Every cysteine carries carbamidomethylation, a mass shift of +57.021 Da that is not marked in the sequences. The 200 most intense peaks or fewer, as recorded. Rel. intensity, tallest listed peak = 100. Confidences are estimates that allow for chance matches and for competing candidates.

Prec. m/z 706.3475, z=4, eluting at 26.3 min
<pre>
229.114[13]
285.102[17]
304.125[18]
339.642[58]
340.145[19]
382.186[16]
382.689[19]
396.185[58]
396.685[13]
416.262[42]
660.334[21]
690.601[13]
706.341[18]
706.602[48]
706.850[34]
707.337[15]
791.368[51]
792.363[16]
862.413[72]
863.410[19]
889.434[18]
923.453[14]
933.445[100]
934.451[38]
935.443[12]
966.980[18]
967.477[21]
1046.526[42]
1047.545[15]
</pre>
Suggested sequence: HM[Oxidation]GHAGAIVSGGKGGAEDKIAAMEDAGIR
Match probability: 90%
Mods: oxidation on M2; Elemental formula: C116H192N38O40S2; Calculated monoisotopic mass: 2821.3599 Da; Precursor error: +0.3 ppm; Bonds covered: 11 of 28; Protein: Succinate--CoA ligase [ADP-forming] subunit alpha (sucD, A0A0H3C3C4); Protein positions: 248-276; Protein's organism: Caulobacter vibrioides; Observed mass: 2821.361 Da
Explained peaks: 285.102 is b2+ | 304.125 is b6++ | 339.642 is b7++ | 340.145 is b7++ isotope | 396.185 is b8++ | 396.685 is b8++ isotope | 416.262 is y4+ | 660.334 is y6+ | 791.368 is b8+ | 862.413 is y8+ | 863.410 is y8+ isotope | 923.453 is y19++ | 933.445 is y9+ | 934.451 is y9+ isotope | 966.980 is y20++ | 967.477 is y20++ isotope | 1046.526 is y10+

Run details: The sample was prepared from Caulobacter vibrioides. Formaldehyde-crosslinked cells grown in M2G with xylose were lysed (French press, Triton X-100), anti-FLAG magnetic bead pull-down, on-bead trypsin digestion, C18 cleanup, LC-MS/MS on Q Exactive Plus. Conditions of this sample: strain: NA1000 derivative; material: cells; extract: anti-FLAG co-immunoprecipitation after formaldehyde crosslinking. The digesting enzyme was trypsin. Precursors were fragmented using HCD; instrument: Q Exactive Plus.